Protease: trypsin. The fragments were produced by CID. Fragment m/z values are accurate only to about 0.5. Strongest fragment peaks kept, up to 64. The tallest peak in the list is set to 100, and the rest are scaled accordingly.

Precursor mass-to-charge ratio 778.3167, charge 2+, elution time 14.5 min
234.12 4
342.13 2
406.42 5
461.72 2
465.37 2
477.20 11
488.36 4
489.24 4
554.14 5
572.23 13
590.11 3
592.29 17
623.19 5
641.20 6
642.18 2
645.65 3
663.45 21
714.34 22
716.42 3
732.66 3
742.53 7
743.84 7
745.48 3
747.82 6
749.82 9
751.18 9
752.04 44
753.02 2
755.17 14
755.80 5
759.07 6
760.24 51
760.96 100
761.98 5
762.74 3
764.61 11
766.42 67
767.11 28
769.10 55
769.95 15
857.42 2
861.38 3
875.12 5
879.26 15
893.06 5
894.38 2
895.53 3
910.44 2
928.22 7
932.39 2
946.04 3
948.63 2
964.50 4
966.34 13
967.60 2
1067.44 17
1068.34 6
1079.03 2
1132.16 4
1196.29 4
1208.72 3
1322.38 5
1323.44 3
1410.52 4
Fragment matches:
mz,ion
234.12,y2
477.20,y5
592.29,y6
879.26,y9
966.34,y10
1067.44,y11
964.50,b9
1322.38,b13
861.38,y9-H2O
342.13,b3-H2O
572.23,b5-H2O
663.45,y13^2+ or y7
769.10,precursor-H2O^2+
1068.34,y11 M+1
1323.44,b13 M+1
Call: ETEETSDTADAGDSK
How sure: 99%
Mods: none
Elemental formula: C59H94N16O33
Monoisotopic mass: 1554.6169 Da
Precursor mass error: +1.2 ppm
Backbone bonds with an ion: 6 of 14
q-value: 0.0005
Source protein: AhpC/TSA family protein (SAMN02745229_03741, A0A1M6EJ78)
Precursor neutral mass: 1554.619 Da
Order not shown by the fragments: E1-E4, D7-A9, A11-D13, S14-K15